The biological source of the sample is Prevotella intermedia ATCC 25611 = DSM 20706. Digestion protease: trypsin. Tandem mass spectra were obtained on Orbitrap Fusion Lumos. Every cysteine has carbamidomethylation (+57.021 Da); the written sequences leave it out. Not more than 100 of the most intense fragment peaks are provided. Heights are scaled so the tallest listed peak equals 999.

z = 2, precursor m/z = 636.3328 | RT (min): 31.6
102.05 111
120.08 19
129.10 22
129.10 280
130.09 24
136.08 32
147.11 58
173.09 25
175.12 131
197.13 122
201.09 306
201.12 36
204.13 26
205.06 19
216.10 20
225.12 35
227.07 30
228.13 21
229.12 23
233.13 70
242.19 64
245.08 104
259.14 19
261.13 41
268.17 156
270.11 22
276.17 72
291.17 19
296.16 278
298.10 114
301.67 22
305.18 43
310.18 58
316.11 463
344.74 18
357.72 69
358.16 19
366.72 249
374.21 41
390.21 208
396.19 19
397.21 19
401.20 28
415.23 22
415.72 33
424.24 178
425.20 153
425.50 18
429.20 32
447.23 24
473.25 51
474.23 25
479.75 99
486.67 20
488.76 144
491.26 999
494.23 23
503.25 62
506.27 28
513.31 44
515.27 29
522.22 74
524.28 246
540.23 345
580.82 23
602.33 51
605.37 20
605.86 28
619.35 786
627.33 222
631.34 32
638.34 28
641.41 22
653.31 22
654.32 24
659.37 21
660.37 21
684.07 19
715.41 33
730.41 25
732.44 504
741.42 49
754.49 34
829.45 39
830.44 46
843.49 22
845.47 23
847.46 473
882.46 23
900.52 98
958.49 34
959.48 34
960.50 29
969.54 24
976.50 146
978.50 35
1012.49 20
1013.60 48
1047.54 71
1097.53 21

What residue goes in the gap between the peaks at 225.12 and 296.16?
The observed gap, 71.04, agrees with the residue mass of alanine (A), 71.04.

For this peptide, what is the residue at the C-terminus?
It is arginine (R).

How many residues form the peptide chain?
11 residues.

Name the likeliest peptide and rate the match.
#1 [Gln->pyro-Glu]-QLAEDLKTNTR - high, 99%

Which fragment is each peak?
immonium E 102.05 | int. AE-CO 173.09 | y1 175.12 | a2 197.13 | int. AE 201.09 | int. DL-CO 201.12 | int. TN 216.10 | b2 225.12 | int. ED-H2O 227.07 | int. DL 229.12 | int. LK 242.19 | int. ED 245.08 | y2-NH3 259.14 | a3 268.17 | y2 276.17 | b3 296.16 | int. AED-H2O 298.10 | y5-NH3++ 301.67 | y5++ 310.18 | int. AED 316.11 | y6-H2O++ 357.72 | int. EDL 358.16 | y6++ 366.72 | y3 390.21 | a4 397.21 | y7-H2O++ 415.23 | y7-NH3++ 415.72 | y7++ 424.24 | b4 425.20 | int. LAED 429.20 | y4-H2O 473.25 | y4-NH3 474.23 | y8-H2O++ 479.75 | y8++ 488.76 | y4 491.26 | y9-H2O++ 515.27 | b5-H2O 522.22 | y9++ 524.28 | b5 540.23 | y10++ 580.82 | y5-NH3 602.33 | y5 619.35 | parent-H2O++ 627.33 | b6 653.31 | y6-NH3 715.41 | y6 732.44 | y7-H2O 829.45 | y7 847.46 | b8 882.46 | y8-H2O 958.49 | y8-NH3 959.48 | y8 976.50 | b9-H2O 978.50 | y9 1047.54